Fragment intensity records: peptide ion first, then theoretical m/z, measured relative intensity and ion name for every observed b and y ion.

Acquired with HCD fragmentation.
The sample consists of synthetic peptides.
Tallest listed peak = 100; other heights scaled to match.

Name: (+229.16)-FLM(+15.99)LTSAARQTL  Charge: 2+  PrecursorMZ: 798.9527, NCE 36
132.102 5 y1
233.150 10 y2
361.208 4 y3
377.239 100 b1
490.323 59 b2
517.309 7 y4
588.346 9 y5
618.852 10 b9++
637.358 18 b3
659.383 15 y6
682.882 2 b10++
733.405 4 b11++
746.416 40 y7
750.442 11 b4
847.463 36 y8
851.490 7 b5
938.522 7 b6
960.547 31 y9
1009.559 5 b7
1080.596 7 b8
1107.583 7 y10
1220.667 8 y11

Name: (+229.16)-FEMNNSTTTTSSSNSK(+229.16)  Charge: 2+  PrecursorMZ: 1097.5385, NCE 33
376.276 65 y1
377.239 53 b1
463.308 47 y2
506.281 100 b2
577.351 31 y3
637.322 55 b3
664.383 30 y4
838.447 59 y6
865.408 54 b5
939.494 49 y7
952.440 26 b6
1040.542 48 y8
1053.487 31 b7
1141.590 32 y9
1154.535 21 b8
1242.637 21 y10
1255.583 12 b9
1329.670 24 y11
1356.630 10 b10
1443.712 18 y12
1557.755 8 y13

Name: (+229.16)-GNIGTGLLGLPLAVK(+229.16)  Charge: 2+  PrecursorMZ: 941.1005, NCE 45
287.192 36 b1
376.276 67 y1
401.235 100 b2
475.344 30 y2
514.319 35 b3
546.381 30 y3
571.340 34 b4
659.465 5 y4
672.388 26 b5
729.409 80 b6
756.518 32 y5
842.493 56 b7
869.602 1 y6
926.624 3 y7
955.577 22 b8
1012.599 37 b9
1039.708 1 y8
1125.683 8 b10

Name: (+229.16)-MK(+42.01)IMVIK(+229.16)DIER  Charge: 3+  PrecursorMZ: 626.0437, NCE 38
175.119 83 y1
266.162 4 b2++
304.162 5 y2
322.704 5 b3++
361.211 17 b1
388.224 4 b4++
417.246 86 y3
437.758 2 b5++
445.269 3 y5++
501.811 5 y6++
531.316 26 b2
532.273 5 y4
551.345 3 y7++
616.865 12 y8++
644.400 31 b3
672.929 18 b7++
673.407 20 y9++
730.443 100 b8++
758.460 23 y10++
775.441 19 b4
786.985 11 b9++
851.506 36 b10++
874.509 14 b5
889.530 7 y5
987.593 5 b6
1002.615 6 y6
1101.683 6 y7
1232.723 7 y8
1345.807 3 y9